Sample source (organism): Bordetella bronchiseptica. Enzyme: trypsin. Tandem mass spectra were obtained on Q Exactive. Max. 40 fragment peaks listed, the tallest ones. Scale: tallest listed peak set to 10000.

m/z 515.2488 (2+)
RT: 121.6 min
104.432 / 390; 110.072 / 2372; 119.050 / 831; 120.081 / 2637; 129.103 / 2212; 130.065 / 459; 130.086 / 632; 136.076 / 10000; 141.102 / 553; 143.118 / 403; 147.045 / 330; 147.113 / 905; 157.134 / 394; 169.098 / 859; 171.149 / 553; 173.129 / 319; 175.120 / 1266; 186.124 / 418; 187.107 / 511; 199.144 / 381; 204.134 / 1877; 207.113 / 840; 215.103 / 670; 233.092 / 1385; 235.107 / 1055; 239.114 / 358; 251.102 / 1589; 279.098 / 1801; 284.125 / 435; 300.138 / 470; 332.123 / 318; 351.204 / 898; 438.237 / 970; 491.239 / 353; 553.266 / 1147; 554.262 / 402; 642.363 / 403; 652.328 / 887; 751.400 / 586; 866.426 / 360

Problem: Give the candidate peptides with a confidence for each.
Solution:
1. YDVVDSFGK, secure, 99%

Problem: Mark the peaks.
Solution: 120.081 imm(F), 129.103 y(1)-H2O, 130.086 y(1)-NH3, 136.076 imm(Y), 147.113 y(1), 171.149 internal-VV-CO, 186.124 y(2)-H2O, 187.107 y(2)-NH3, 199.144 internal-VV, 204.134 y(2), 207.113 internal-SF-CO, 215.103 internal-DV, 235.107 internal-SF, 251.102 a(2), 279.098 b(2), 351.204 y(3), 438.237 y(4), 553.266 y(5), 652.328 y(6), 751.400 y(7), 866.426 y(8)

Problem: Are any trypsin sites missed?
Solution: Count: 0.

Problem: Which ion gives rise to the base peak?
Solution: Ion imm(Y) is the peak at m/z 136.076: the immonium ion of tyrosine.

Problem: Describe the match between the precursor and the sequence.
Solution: Theoretical m/z = 515.2480, thus error = +1.5 ppm.

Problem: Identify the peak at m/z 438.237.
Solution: The peak at m/z 438.237 is assigned to y(4), which represents the last 4 residues (SFGK), charge 1+.